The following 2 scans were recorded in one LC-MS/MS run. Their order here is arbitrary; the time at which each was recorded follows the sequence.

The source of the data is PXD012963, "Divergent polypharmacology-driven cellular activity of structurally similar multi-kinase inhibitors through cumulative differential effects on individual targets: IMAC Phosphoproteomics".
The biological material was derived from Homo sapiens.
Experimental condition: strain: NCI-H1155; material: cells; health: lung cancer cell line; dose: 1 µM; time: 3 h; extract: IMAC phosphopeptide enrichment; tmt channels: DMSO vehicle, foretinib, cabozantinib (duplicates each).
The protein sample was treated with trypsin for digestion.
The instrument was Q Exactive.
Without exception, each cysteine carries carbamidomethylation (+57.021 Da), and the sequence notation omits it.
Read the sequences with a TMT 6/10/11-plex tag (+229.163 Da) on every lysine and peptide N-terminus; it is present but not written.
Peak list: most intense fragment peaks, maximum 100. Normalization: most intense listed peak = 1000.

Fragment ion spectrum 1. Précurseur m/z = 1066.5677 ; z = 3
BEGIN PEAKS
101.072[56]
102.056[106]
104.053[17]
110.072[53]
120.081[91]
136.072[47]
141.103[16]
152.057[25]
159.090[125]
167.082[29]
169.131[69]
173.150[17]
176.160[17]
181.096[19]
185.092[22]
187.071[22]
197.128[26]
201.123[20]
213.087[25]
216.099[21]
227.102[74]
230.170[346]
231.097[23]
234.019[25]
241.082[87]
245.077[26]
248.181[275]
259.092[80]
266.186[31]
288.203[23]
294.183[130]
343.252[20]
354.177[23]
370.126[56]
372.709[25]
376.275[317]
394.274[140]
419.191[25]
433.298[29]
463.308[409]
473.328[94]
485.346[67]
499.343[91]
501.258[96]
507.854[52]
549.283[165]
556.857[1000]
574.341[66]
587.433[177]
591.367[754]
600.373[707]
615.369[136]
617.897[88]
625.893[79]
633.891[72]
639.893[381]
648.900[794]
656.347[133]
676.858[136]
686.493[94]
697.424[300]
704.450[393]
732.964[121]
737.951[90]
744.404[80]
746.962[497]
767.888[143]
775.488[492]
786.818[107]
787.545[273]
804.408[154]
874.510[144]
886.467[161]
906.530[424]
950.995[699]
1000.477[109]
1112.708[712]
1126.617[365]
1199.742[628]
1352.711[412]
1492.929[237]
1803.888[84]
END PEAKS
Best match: KVTPIDSPPVWS(+79.97)PEGYMALQSK
Chance of being right: 99%
Peaks accounted for: 101.072 [imm(Q)], 102.056 [imm(E)], 104.053 [imm(M)], 159.090 [imm(W)], 167.082 [SP-H2O internal], 185.092 [SP internal], 187.071 [EG internal], 197.128 [PV internal], 201.123 [VT internal], 216.099 [QS internal], 227.102 [PE internal], 230.170 [tag ion], 294.183 [PPV internal], 376.275 [y1], 394.274 [b3^2+], 463.308 [y2], 499.343 [b5^2+], 556.857 [b6^2+], 574.341 [y3-NH3], 587.433 [b1], 591.367 [y3], 600.373 [b7^2+], 639.893 [b8-H2O^2+], 648.900 [b8^2+], 676.858 [y10^2+], 686.493 [b2], 697.424 [b9^2+], 704.450 [y4], 737.951 [b10-H2O^2+], 746.962 [b10^2+], 775.488 [y5], 787.545 [b3], 804.408 [y12-H3PO4^2+], 874.510 [b12-H3PO4^2+], 906.530 [y6], 950.995 [y15-H3PO4^2+], 1112.708 [b6], 1126.617 [y8], 1199.742 [b7], 1352.711 [y10]
Elution time: 56.1 minutes

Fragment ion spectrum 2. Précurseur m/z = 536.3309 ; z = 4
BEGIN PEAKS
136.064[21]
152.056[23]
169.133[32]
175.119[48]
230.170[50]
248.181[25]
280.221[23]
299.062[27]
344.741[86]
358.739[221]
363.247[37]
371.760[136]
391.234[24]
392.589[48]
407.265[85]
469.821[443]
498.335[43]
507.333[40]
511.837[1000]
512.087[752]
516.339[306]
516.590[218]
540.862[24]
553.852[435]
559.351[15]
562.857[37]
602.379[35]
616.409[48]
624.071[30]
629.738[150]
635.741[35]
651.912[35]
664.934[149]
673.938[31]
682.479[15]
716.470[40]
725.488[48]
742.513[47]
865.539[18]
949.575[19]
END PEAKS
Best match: KEPPLT(+79.97)PVPLKR
Chance of being right: 99%
Peaks accounted for: 175.119 [y1], 230.170 [tag ion], 358.739 [b2^2+], 363.247 [y4-NH3^2+], 371.760 [y4^2+], 407.265 [b3^2+], 469.821 [y6^2+], 511.837 [prec-H3PO4^4+], 512.087 [prec-H3PO4^4+ iso1], 553.852 [b6-H3PO4^2+], 602.379 [b7-H3PO4^2+], 616.409 [y9-H3PO4^2+], 651.912 [b8-H3PO4^2+], 664.934 [y10-H3PO4^2+], 716.470 [b2], 725.488 [y4-NH3], 742.513 [y4]
Elution time: 26.5 minutes